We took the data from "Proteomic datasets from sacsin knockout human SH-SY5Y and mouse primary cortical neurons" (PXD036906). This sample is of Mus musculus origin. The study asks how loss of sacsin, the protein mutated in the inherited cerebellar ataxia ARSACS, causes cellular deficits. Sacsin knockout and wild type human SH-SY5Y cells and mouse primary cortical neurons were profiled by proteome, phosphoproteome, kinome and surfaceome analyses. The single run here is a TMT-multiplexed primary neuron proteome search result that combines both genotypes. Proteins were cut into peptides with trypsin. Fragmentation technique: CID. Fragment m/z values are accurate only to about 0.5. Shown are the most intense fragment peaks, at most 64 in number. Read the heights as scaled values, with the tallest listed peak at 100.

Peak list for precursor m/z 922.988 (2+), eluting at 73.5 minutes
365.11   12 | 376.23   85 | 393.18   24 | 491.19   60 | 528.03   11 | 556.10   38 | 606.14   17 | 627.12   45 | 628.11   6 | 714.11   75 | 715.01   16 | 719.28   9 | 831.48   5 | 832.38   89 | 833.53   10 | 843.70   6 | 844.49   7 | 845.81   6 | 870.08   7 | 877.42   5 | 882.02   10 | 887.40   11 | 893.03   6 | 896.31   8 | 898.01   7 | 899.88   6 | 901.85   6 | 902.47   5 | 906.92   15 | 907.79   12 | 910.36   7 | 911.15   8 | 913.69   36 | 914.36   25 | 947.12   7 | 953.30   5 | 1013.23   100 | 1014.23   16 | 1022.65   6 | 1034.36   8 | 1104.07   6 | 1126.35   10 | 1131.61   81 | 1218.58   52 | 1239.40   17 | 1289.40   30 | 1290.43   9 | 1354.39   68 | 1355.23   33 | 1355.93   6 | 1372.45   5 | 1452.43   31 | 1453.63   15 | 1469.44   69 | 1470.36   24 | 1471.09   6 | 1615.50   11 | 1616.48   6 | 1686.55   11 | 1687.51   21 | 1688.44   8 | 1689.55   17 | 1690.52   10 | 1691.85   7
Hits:
1. (tmt)-YYASPSDLLDDK(tmt), 99%
Modifications: a TMT 6/10/11-plex tag on the N-terminus and a TMT 6/10/11-plex tag on K12 | Molecular formula: C78[13C]8H131N15[15N]2O27 | Calculated mass: 1843.9609 Da | Explained intensity: 78% | Cleavages seen: 11 of 11 | Source protein: Mediator of RNA polymerase II transcription subunit 1 (Med1, Q925J9) | Location: 224-235 | Residues whose order the peaks leave open: none
Fragment annotation: a(1) (365.11), y(1) (376.23), b(1) (393.18), y(2) (491.19), a(2) (528.03), b(2) (556.10), y(3) (606.14), b(3) (627.12), b(3)+i (628.11), b(4) (714.11), b(4)+i (715.01), y(4) (719.28), y(5) (832.38), y(5)+i (833.53), b(6) (898.01), precursor-H2O²⁺ (913.69), b(7) (1013.23), b(7)+i (1014.23), y(7) (1034.36), b(8) (1126.35), y(8) (1131.61), y(9) (1218.58), b(9) (1239.40), y(10) (1289.40), y(10)+i (1290.43), b(10) (1354.39), b(10)+i (1355.23), y(11) (1452.43), b(11) (1469.44), b(11)+i (1470.36)